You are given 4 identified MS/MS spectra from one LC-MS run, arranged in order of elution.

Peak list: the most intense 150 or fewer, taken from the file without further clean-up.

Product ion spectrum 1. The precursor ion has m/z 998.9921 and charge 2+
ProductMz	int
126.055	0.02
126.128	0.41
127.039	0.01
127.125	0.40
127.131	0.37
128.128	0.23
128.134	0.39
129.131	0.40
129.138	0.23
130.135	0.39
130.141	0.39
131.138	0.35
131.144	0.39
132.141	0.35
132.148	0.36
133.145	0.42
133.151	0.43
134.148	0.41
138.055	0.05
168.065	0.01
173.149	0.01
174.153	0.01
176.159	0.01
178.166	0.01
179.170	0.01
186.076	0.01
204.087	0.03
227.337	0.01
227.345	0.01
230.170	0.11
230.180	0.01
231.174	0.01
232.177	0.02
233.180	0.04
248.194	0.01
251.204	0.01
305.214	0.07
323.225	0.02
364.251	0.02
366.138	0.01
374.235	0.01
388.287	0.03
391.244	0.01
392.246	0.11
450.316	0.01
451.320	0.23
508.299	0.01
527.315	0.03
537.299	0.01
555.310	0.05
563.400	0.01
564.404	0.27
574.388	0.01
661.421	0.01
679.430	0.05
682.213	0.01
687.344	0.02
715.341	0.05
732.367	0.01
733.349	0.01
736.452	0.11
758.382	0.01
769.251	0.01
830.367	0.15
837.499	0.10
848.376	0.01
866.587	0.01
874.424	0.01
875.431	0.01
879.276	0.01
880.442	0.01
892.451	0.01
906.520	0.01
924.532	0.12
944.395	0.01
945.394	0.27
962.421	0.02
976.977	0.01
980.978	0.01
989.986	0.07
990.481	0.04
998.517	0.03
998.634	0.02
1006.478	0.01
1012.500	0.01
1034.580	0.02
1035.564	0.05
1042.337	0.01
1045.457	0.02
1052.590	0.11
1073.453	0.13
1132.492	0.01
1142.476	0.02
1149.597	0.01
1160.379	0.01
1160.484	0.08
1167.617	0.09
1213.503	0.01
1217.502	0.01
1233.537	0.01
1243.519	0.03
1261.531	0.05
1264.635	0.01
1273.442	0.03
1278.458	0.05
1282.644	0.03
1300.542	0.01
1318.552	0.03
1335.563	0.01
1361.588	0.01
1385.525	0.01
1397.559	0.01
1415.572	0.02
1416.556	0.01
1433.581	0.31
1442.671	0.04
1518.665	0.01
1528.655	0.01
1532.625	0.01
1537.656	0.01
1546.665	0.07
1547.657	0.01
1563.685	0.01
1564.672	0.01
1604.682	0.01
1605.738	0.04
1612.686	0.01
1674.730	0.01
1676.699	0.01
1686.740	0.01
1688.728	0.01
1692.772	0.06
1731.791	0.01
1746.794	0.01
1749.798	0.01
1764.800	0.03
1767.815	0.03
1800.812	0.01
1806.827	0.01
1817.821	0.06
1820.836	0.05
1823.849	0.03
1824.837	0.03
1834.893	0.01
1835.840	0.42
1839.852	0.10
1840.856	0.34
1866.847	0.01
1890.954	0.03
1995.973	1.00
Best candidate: (tmtpro)-SYC(cam)N(deam)DQSTGDIK(tmtpro)
Assignment confidence: 99%
Measured neutral mass: 1995.970 Da
What each peak is: y1 +K(tmtpro) (451.320) | y2 +I (564.404) | y3 +D (679.430) | y4 +G (736.452) | y5 +T (837.499) | y6 +S (924.532) | y7 +Q (1052.590) | y8 +D (1167.617) | y9 +N(deam) (1282.644) | y10 +C(cam) (1442.671) | y11 +Y (1605.738) | b1 +(tmtpro)-S (392.246) | b2 +Y (555.310) | b3 +C(cam) (715.341) | b4 +N(deam) (830.367) | b5 +D (945.394) | b6 +Q (1073.453) | b7 +S (1160.484) | b8 +T (1261.531) | b9 +G (1318.552) | b10 +D (1433.581) | b11 +I (1546.665) | y3-H2O (661.421) | y6-H2O (906.520) | y7-H2O (1034.580) | y7-NH3 (1035.564) | y8-H2O (1149.597) | y9-H2O (1264.635) | b2-H2O (537.299) | b7-H2O (1142.476) | b8-H2O (1243.519) | b9-H2O (1300.542) | b10-H2O (1415.572) | b10-NH3 (1416.556) | b11-H2O (1528.655) | a1 (364.251) | a2 (527.315) | a3 (687.344) | a6 (1045.457) | a7 (1132.492) | a8 (1233.537) | a11 (1518.665) | parent-H2O^2 (989.986) | intact tag (305.214) | reporter ion (126.128) | reporter ion (127.125) | reporter ion (127.131) | reporter ion (128.128) | reporter ion (128.134) | reporter ion (129.131) | reporter ion (129.138) | reporter ion (130.135) | reporter ion (130.141) | reporter ion (131.138) | reporter ion (131.144) | reporter ion (132.141) | reporter ion (132.148) | reporter ion (133.145) | reporter ion (133.151) | reporter ion (134.148) | parent-H2O^2+i (990.481) | b11+i (1547.657)

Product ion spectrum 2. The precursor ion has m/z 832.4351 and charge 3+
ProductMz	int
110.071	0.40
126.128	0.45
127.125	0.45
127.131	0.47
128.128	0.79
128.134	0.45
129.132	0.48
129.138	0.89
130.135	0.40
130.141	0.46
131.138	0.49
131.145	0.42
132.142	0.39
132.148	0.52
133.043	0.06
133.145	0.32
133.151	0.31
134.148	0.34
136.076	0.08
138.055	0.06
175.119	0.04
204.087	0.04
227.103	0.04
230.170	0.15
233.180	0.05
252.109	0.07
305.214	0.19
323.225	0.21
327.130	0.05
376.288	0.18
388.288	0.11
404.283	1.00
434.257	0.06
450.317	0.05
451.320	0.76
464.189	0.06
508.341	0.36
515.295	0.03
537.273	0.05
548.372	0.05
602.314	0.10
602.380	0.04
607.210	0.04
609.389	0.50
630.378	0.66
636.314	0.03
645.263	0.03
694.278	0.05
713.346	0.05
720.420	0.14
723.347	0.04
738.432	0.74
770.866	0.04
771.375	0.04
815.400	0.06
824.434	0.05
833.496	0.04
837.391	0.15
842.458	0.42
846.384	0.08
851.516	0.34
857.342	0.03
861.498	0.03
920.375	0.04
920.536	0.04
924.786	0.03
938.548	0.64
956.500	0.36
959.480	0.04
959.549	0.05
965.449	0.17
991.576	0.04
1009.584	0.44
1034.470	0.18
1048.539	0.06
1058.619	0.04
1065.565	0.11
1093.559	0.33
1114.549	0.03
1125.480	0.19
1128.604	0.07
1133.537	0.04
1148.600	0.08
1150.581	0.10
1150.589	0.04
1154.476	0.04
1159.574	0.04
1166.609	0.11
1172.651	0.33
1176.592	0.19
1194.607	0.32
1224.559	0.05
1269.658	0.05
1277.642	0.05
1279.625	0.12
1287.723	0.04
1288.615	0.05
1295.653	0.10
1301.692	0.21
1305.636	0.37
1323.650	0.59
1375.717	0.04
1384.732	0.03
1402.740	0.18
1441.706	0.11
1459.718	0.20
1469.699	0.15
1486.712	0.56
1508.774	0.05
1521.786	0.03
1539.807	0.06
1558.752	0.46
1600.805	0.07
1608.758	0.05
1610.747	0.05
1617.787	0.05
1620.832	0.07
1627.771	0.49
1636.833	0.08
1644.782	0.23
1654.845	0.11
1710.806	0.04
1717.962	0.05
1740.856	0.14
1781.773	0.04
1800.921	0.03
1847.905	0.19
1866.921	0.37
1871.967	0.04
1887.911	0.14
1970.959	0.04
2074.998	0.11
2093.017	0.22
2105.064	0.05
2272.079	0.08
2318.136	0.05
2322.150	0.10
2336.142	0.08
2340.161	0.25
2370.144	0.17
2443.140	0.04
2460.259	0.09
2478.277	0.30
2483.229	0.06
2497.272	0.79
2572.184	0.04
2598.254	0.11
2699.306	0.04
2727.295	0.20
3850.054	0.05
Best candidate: (tmtpro)-VPEPN(deam)NHTEYASIETGK(tmtpro)
Assignment confidence: 95%
Measured neutral mass: 2494.283 Da
What each peak is: y1 +K(tmtpro) (451.320) | y2 +G (508.341) | y3 +T (609.389) | y4 +E (738.432) | y5 +I (851.516) | y6 +S (938.548) | y7 +A (1009.584) | y8 +Y (1172.651) | y9 +E (1301.692) | y10 +T (1402.740) | y11 +H (1539.807) | b1 +(tmtpro)-V (404.283) | b3 +PE (630.378) | b5 +PN(deam) (842.458) | b6 +N (956.500) | b7 +H (1093.559) | b8 +T (1194.607) | b9 +E (1323.650) | b10 +Y (1486.712) | b12 +AS (1644.782) | y4-H2O (720.420) | y6-H2O (920.536) | y7-H2O (991.576) | y10-H2O (1384.732) | y11-H2O (1521.786) | y14-H2O (1847.905) | y16-NH3 (2074.998) | b8-H2O (1176.592) | b9-H2O (1305.636) | b10-NH3 (1469.699) | b11-NH3^2 (770.866) | a1 (376.288) | a3 (602.380) | a7 (1065.565) | a8 (1166.609) | a9 (1295.653) | int(PE) (227.103) | int(NH) (252.109) | int(PN(deam)N) (327.130) | int(PN(deam)NH) (464.189) | int(PN(deam)NHTE) (694.278) | imm H (110.071) | imm Y (136.076) | intact tag (305.214) | reporter ion (126.128) | reporter ion (127.125) | reporter ion (127.131) | reporter ion (128.128) | reporter ion (128.134) | reporter ion (129.132) | reporter ion (129.138) | reporter ion (130.135) | reporter ion (130.141) | reporter ion (131.138) | reporter ion (131.145) | reporter ion (132.142) | reporter ion (132.148) | reporter ion (133.145) | reporter ion (133.151) | reporter ion (134.148) | b11-NH3^2+i (771.375)

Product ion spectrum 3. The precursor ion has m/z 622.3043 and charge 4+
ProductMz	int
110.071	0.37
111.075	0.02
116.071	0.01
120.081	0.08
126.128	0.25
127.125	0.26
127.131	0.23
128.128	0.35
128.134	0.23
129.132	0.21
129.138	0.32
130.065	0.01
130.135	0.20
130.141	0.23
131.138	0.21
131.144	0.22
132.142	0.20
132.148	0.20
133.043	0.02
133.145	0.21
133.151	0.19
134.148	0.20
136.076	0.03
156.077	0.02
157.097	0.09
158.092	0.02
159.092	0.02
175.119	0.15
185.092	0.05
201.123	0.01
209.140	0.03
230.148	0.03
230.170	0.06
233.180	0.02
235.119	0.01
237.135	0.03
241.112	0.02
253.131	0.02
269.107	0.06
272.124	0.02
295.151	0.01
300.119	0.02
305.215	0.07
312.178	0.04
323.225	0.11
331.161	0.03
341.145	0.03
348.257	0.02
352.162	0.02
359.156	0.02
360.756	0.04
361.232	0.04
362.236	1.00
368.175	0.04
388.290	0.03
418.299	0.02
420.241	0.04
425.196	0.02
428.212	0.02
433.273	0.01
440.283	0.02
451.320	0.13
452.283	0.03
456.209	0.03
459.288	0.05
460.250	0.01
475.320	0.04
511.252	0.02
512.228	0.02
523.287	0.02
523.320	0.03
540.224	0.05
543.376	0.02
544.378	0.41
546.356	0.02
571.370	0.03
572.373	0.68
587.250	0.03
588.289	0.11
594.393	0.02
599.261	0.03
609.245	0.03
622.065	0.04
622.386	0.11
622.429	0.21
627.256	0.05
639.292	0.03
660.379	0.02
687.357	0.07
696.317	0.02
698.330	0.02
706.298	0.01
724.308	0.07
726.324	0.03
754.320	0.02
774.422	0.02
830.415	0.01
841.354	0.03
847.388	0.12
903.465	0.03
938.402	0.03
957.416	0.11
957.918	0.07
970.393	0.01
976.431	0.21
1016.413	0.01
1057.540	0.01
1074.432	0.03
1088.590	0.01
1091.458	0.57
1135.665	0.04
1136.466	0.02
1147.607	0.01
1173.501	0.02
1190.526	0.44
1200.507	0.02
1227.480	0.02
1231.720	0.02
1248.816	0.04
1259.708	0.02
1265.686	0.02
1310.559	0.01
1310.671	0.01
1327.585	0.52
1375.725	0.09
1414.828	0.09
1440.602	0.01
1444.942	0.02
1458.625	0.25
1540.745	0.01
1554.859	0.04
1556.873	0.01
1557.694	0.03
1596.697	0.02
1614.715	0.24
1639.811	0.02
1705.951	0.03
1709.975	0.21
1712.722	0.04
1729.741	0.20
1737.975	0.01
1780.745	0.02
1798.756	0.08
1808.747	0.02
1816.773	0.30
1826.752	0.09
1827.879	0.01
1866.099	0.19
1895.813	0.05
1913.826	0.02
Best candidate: (tmtpro)-GPLPSN(deam)GVMHVDEC(cam)VEFHR via the M+1 peak
Assignment confidence: 90%
Measured neutral mass: 2485.188 Da (M+1 peak)
What each peak is: y1 +R (175.119) | y2 +H (312.178) | y4 +EF (588.289) | y5 +V (687.357) | y6 +C(cam) (847.388) | y7 +E (976.431) | y8 +D (1091.458) | y9 +V (1190.526) | y10 +H (1327.585) | y11 +M (1458.625) | y12 +V (1557.694) | y13 +G (1614.715) | y14 +N(deam) (1729.741) | y15 +S (1816.773) | y16 +P (1913.826) | y16^2 (957.416) | b1 +(tmtpro)-G (362.236) | b2 +P (459.288) | b3 +L (572.373) | y1-NH3 (158.092) | y2-NH3 (295.151) | y8-NH3 (1074.432) | y9-NH3 (1173.501) | y9-NH3^2 (587.250) | y10-NH3 (1310.559) | y11-H2O (1440.602) | y13-H2O (1596.697) | y14-NH3 (1712.722) | y15-H2O (1798.756) | y16-H2O (1895.813) | a3 (544.378) | int(GV) (157.097) | int(PS) (185.092) | int(HV-CO) (209.140) | int(HV) (237.135) | int(MH-CO) (241.112) | int(MH) (269.107) | int(N(deam)GV) (272.124) | int(PSN(deam)) (300.119) | int(HVD) (352.162) | int(SN(deam)GV) (359.156) | int(VMH) (368.175) | int(GVMH) (425.196) | int(PSN(deam)GV) (456.209) | imm H (110.071) | imm F (120.081) | imm C(cam) (133.043) | intact tag (305.215) | reporter ion (126.128) | reporter ion (127.125) | reporter ion (127.131) | reporter ion (128.128) | reporter ion (128.134) | reporter ion (129.132) | reporter ion (129.138) | reporter ion (130.135) | reporter ion (130.141) | reporter ion (131.138) | reporter ion (131.144) | reporter ion (132.142) | reporter ion (132.148) | reporter ion (133.145) | reporter ion (133.151) | reporter ion (134.148) | imm H+i (111.075) | y16^2+i (957.918)

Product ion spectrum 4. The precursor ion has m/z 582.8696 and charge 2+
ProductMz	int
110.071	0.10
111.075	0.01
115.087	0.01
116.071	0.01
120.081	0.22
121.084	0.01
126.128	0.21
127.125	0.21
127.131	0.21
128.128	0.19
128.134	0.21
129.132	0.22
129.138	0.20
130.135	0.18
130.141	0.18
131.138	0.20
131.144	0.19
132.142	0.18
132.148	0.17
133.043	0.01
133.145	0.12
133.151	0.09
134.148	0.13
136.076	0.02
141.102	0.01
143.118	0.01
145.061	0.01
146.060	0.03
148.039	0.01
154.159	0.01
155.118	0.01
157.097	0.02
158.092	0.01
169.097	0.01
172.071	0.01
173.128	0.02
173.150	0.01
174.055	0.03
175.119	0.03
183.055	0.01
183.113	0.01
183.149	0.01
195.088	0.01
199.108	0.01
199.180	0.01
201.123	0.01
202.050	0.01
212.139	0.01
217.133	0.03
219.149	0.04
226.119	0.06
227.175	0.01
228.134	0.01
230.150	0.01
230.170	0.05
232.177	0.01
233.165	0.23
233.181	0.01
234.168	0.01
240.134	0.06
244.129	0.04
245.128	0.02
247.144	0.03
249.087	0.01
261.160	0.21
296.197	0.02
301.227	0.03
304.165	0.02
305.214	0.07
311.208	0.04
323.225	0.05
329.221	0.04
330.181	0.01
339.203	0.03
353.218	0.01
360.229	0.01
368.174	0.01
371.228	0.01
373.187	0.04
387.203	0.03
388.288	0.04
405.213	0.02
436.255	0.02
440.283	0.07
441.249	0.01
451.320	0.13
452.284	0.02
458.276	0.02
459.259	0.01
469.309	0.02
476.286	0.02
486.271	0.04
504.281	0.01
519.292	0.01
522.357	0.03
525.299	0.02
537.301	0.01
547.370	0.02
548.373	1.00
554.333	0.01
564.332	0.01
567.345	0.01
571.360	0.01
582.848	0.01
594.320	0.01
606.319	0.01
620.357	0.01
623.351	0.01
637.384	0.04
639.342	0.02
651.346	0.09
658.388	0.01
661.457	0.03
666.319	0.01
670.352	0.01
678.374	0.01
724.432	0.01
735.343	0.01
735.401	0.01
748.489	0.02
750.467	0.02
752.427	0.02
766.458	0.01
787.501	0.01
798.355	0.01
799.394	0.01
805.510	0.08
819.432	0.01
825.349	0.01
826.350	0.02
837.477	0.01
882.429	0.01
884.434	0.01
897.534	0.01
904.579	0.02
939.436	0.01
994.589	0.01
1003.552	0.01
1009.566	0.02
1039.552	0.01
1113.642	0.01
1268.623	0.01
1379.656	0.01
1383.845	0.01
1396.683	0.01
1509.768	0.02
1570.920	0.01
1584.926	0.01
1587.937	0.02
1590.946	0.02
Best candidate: LFVGSIPK(tmtpro)
Assignment confidence: 99%
Measured neutral mass: 1163.725 Da
What each peak is: y1 +K(tmtpro) (451.320) | y2 +P (548.373) | y3 +I (661.457) | y4 +S (748.489) | y5 +G (805.510) | y6 +V (904.579) | b2 +LF (261.160) | b3 +V (360.229) | b5 +GS (504.281) | y5-H2O (787.501) | b5-H2O (486.271) | a2 (233.165) | a5 (476.286) | int(GS) (145.061) | int(VG) (157.097) | int(SI-CO) (173.128) | int(SI-H2O) (183.113) | int(SI) (201.123) | int(FV-CO) (219.149) | int(VGS-H2O) (226.119) | int(VGS) (244.129) | int(FV) (247.144) | int(FVG) (304.165) | imm F (120.081) | intact tag (305.214) | reporter ion (126.128) | reporter ion (127.125) | reporter ion (127.131) | reporter ion (128.128) | reporter ion (128.134) | reporter ion (129.132) | reporter ion (129.138) | reporter ion (130.135) | reporter ion (130.141) | reporter ion (131.138) | reporter ion (131.144) | reporter ion (132.142) | reporter ion (132.148) | reporter ion (133.145) | reporter ion (133.151) | reporter ion (134.148) | imm F+i (121.084) | a2+i (234.168)

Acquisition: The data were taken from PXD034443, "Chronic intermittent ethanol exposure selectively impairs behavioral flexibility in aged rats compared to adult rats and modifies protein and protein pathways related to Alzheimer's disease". The analysed material came from Rattus norvegicus. Sample conditions: material: hippocampus; time: young adult (8 weeks old at start); tmt mix: ethanol gavage and water gavage rats; fraction: 15. Protease for the digest: trypsin. Instrument = Q Exactive HF.